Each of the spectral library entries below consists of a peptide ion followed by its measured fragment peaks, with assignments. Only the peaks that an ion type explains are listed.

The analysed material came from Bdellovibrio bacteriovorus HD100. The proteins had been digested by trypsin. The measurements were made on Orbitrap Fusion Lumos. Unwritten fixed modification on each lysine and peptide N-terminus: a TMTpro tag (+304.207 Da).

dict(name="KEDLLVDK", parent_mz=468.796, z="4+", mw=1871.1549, ms2={305.214: (8, "cleaved tag"), 369.262: (6, "b1^2"), 433.784: (4, "b2^2"), 451.319: (44, "y1"), 491.296: (100, "b3^2"), 547.837: (52, "b4^2"), 566.346: (30, "y2"), 604.380: (24, "b5^2"), 665.415: (13, "y3")})
Probability: 99%